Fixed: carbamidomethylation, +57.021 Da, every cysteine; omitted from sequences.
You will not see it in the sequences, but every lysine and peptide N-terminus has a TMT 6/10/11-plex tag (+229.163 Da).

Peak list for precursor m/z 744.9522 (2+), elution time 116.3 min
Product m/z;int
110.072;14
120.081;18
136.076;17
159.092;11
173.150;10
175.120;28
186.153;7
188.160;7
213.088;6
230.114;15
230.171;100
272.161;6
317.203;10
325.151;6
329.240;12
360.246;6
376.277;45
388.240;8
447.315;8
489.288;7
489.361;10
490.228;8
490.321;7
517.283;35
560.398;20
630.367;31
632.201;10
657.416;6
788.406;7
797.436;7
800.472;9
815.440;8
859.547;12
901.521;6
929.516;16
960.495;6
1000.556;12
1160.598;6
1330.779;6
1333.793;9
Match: SAELIGEAIK
Match confidence: 99%
Modified residues: only the fixed ones | Chemical formula: C61[13C]8H119N13[15N]2O20 | Calculated mass: 1487.8965 Da | Matched intensity: 57% | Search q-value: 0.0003 | From protein: Prohibitin-2 (PHB2, P50085)
Annotated peaks:
230.171,intact tag
317.203,b1
360.246,a2
376.277,y1
388.240,b2
489.288,a3
489.361,y2
517.283,b3
560.398,y3
630.367,b4
800.472,b6
859.547,y6
901.521,a7
929.516,b7
1000.556,b8

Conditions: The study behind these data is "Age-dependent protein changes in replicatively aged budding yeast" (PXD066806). Organism: Saccharomyces cerevisiae. Recorded for this sample: strain: BY4743 (diploid); material: isolated nuclei. The protease used was trypsin. Instrument for these spectra: Q Exactive.